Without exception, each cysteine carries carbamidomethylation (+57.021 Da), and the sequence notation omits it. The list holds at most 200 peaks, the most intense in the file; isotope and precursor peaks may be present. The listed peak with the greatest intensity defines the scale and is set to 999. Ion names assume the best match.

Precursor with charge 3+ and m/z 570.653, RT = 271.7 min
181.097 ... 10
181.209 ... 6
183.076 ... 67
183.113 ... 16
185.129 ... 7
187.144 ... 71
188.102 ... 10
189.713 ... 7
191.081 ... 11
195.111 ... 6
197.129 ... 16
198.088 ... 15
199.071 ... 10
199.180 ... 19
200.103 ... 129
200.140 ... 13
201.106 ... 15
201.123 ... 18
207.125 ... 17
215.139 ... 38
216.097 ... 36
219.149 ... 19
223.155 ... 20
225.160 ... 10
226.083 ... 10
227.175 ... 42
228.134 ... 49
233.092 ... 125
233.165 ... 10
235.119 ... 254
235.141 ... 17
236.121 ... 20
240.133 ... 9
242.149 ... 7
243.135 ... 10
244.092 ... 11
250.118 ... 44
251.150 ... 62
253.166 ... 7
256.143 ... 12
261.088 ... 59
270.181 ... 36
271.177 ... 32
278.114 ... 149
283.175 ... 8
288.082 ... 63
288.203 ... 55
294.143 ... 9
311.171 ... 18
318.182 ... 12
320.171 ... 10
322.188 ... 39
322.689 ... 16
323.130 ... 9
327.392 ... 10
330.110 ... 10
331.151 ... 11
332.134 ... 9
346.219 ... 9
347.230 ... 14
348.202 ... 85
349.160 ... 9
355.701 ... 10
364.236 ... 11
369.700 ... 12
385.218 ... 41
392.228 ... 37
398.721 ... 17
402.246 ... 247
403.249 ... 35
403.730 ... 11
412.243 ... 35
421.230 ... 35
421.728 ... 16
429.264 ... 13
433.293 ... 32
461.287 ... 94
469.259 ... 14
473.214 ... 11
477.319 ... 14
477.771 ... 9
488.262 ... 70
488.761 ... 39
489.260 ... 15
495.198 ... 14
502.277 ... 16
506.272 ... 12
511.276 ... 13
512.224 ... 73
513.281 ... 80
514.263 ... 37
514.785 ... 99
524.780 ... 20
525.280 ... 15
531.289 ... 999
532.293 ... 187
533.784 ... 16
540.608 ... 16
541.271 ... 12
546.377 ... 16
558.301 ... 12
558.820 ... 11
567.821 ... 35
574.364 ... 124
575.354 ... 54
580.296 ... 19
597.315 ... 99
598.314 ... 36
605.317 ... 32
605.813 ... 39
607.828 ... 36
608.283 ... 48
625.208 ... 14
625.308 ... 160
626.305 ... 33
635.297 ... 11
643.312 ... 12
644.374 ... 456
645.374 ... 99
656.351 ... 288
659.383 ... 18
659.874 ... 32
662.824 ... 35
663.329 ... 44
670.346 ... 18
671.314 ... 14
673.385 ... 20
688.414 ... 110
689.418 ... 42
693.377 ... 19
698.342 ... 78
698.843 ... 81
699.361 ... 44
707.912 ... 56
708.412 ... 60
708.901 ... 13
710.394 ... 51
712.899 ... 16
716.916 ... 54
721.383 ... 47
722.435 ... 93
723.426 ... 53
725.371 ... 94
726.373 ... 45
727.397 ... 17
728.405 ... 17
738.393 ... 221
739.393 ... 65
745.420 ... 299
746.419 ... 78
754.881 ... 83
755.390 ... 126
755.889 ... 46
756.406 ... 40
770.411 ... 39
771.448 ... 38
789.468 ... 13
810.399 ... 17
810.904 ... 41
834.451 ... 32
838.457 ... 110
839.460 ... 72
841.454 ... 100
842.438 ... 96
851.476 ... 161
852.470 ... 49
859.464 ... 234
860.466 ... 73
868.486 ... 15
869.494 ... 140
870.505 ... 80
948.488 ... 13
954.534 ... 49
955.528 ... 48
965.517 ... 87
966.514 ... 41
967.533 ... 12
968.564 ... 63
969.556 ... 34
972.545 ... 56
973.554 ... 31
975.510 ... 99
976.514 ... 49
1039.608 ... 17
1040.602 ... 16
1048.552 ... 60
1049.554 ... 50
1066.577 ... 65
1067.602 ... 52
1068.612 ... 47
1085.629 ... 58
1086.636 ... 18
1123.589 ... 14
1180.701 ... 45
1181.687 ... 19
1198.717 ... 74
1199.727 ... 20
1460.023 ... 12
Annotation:
288.203 → y2 +LR
402.246 → y3 +N
531.289 → y4 +E
644.374 → y5 +L
745.420 → y6 +T
859.464 → y7 +N
972.545 → y8 +L
1085.629 → y9 +L
1198.717 → y10 +L
716.916 → y12(2+) +PH
278.114 → b2 +YN
512.224 → b4 +PH
625.308 → b5 +L
738.393 → b6 +L
369.700 → b6(2+)
851.476 → b7 +L
965.517 → b8 +N
1066.577 → b9 +T
533.784 → b9(2+)
271.177 → y2-17
385.218 → y3-17
513.281 → y4-18
514.263 → y4-17
841.454 → y7-18
842.438 → y7-17
421.230 → y7-18(2+)
954.534 → y8-18
477.771 → y8-18(2+)
1180.701 → y10-18
1181.687 → y10-17
659.383 → y11-18(2+)
659.874 → y11-17(2+)
707.912 → y12-18(2+)
261.088 → b2-17
495.198 → b4-17
608.283 → b5-17
834.451 → b7-17
948.488 → b8-17
1048.552 → b9-18
524.780 → b9-18(2+)
250.118 → a2
597.315 → a5
710.394 → a6
187.144 → int TL-28
188.102 → int NT-28
197.129 → int TL-18
198.088 → int NT-18
199.180 → int LL-28
200.140 → int LN-28
207.125 → int PH-28
215.139 → int TL
216.097 → int NT
223.155 → int HL-28
226.083 → int EN-18
227.175 → int LL
228.134 → int LN
235.119 → int PH
243.135 → int LE
244.092 → int EN
251.150 → int HL
348.202 → int PHL
349.160 → int NPH
364.236 → int HLL
461.287 → int PHLL
477.319 → int HLLL
688.414 → int PHLLLN
236.121 → int PH 13C
403.249 → y3 13C
421.728 → y7-18(2+) 13C
525.280 → b9-18(2+) 13C
532.293 → y4 13C
598.314 → a5 13C
645.374 → y5 13C
689.418 → int PHLLLN 13C
708.412 → y12-18(2+) 13C
739.393 → b6 13C
746.419 → y6 13C
860.466 → y7 13C
966.514 → b8 13C
973.554 → y8 13C
1049.554 → b9-18 13C
1086.636 → y9 13C
1199.727 → y10 13C
Leading candidate: YNPHLLLNTLENLR
Certainty: 0.99
Other possibilities: nothing close
Mods: none
Elemental formula: C77H124N22O22
Theoretical neutral mass: 1708.9261 Da
Matched intensity: 61%
Protein: Importin-7 (IPO7, O95373)
Residues: 792-805
Species: Homo sapiens
Precursor neutral mass: 1708.937 Da
Order not fixed by the main ion series: Y1-N2, P3-H4, L13-R14

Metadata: Sampled organism(s): Homo sapiens. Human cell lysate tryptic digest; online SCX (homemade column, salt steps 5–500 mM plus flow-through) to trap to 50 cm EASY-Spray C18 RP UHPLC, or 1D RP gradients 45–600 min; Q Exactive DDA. Sample details: material: cell lysate tryptic digest; method: 1D RP UHPLC-MS/MS, 480 min gradient. Note that fragmentation was by HCD.